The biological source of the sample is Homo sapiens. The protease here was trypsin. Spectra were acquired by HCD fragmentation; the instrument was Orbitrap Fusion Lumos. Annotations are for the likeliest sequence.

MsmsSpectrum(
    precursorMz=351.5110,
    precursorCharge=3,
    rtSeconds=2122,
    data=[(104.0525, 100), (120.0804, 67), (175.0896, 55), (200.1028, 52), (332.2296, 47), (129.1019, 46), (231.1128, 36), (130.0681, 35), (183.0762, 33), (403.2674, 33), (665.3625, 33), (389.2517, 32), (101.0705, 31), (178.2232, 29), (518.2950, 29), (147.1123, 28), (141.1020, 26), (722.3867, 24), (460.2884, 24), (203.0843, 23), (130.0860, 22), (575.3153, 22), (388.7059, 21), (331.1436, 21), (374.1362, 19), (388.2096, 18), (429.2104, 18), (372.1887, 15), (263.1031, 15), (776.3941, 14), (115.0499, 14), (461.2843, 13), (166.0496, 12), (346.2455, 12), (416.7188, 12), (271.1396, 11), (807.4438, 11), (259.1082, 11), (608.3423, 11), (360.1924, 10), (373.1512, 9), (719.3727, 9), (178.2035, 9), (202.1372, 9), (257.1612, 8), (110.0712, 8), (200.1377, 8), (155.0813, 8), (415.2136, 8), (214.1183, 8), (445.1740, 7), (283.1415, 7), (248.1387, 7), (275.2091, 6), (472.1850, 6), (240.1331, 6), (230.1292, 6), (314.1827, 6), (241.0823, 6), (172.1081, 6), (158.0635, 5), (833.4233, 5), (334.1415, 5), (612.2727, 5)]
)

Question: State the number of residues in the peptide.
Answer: A total of 8 residues.

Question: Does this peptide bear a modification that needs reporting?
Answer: Yes, a diglycine remnant of ubiquitin on K7.

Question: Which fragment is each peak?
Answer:
147.1123  y1 +K
389.2517  y2 +K(+114.04)
460.2884  y3 +A
575.3153  y4 +D
722.3867  y5 +F
203.0843  b2 +MA
331.1436  b3 +Q
129.1019  y1-H2O
130.0860  y1-NH3
833.4233  y6-NH3
416.7188  y6-H2O++
175.0896  a2
334.1415  FDA internal
429.2104  DAK(+114.04) internal
101.0705  immonium Q
104.0525  immonium M
120.0804  immonium F

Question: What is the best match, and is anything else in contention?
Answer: MAQFDAK(+114.04)K
Confidence in the match: 99%

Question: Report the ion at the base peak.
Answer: m/z 104.0525 is labelled immonium M, which refers to the immonium ion of methionine.

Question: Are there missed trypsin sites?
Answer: No site was missed.

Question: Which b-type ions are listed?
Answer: b2 and b3.